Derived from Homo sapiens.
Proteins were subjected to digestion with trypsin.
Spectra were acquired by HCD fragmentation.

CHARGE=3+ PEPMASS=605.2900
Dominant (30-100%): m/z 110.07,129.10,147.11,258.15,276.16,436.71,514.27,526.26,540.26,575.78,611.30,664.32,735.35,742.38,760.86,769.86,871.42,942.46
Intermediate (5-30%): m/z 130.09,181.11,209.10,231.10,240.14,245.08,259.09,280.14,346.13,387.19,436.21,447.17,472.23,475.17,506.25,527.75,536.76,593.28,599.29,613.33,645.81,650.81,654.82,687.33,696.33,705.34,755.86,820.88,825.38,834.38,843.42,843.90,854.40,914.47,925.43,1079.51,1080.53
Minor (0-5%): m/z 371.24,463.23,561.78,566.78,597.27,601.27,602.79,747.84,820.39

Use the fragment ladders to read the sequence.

Neutral precursor mass: 1812.848 Da, from m/z 605.2900 at charge 3+.

y series | from C-terminus | start H2O + H+ (19.018):
y1 147.11: +128.09 = K
y2 276.16: +129.05 = E
y4 506.25: +230.09 = a gap consistent with E + T, or M + V
y5 593.28: +87.03 = S
y6 664.32: +71.04 = A
y7 735.35: +71.03 = A
Whole peptide (MH+) minus the last y ion: 1078.51 = an unassigned stretch

The b ladder begins at 1.007 (a proton) and is read from the N-terminus:
b ion 514.27: +513.26 = an unassigned stretch
b ion 613.33: +99.06 = V
b ion 742.38: +129.05 = E
b ion 871.42: +129.04 = E
b ion 942.46: +71.04 = A
b ion 1079.51: +137.05 = H

Together the steps give {513.26}VEEAHAAS{230.09}EK, with each open stretch written as its mass.

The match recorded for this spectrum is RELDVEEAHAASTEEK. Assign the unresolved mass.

Gap 513.26 -> RELD (513.255)
Gap 230.09 -> TE (230.090)
The peptide's calculated mass is 1812.849 Da.

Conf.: very high, 99%
What each peak is:
m/z 110.07: imm. H
m/z 129.10: y1-H2O
m/z 130.09: y1-NH3
m/z 147.11: y1
m/z 181.11: internal-AH-CO
m/z 209.10: internal-AH
m/z 231.10: internal-TE
m/z 258.15: y2-H2O
m/z 259.09: internal-EE
m/z 276.16: y2
m/z 280.14: internal-AHA
m/z 371.24: a3
m/z 387.19: y3-H2O
m/z 436.21: b7++
m/z 436.71: y8++
m/z 447.17: internal-STEE
m/z 472.23: y9++
m/z 506.25: y4
m/z 514.27: b4
m/z 527.75: y10-H2O++
m/z 536.76: y10++
m/z 540.26: b9++
m/z 566.78: b10-H2O++
m/z 575.78: b10++
m/z 593.28: y5
m/z 599.29: precursor-H2O+++
m/z 601.27: y11++
m/z 602.79: b11-NH3++
m/z 611.30: b11++
m/z 613.33: b5
m/z 645.81: b12-H2O++
m/z 650.81: y12++
m/z 654.82: b12++
m/z 664.32: y6
m/z 696.33: b13-H2O++
m/z 705.34: b13++
m/z 735.35: y7
m/z 742.38: b6
m/z 755.86: y14-H2O++
m/z 760.86: b14-H2O++
m/z 769.86: b14++
m/z 820.39: y15-H2O++
m/z 825.38: b15-H2O++
m/z 834.38: b15++
m/z 854.40: b7-NH3
m/z 871.42: b7
m/z 914.47: a8
m/z 925.43: b8-NH3
m/z 942.46: b8
m/z 1079.51: b9